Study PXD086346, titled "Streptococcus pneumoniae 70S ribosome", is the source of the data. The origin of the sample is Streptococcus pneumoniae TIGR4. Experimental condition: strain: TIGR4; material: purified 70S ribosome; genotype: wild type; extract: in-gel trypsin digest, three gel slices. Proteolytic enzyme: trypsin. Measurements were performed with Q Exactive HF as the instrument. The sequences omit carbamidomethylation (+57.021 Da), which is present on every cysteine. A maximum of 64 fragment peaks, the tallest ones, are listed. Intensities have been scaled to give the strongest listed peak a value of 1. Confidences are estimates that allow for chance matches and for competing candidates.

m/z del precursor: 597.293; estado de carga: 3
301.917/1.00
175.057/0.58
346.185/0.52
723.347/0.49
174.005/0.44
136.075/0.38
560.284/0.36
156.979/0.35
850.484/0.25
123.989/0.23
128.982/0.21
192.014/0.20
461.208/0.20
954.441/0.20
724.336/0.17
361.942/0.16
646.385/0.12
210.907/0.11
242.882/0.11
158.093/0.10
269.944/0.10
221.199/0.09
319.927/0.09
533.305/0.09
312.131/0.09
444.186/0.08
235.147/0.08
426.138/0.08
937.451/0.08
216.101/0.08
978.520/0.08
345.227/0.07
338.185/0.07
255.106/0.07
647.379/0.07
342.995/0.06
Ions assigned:
346.19 → y3
461.21 → y4
560.28 → y5
723.35 → y6
954.44 → b9
158.09 → y1-NH3
444.19 → y4-NH3
136.08 → Y immonium
Hits:
1. IAGHFNAQDIYVDGNR: fairly confident
Modified residues: none
Share of listed intensity explained: 31%
Cleavages seen: 5 of 15
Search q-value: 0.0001
From protein: Ribonuclease J (rnj, A0A0H2UN05)
Protein's organism: Streptococcus pneumoniae
Neutral mass: 1788.857 Da
Order not fixed by the main ion series: I1-D9, G14-R16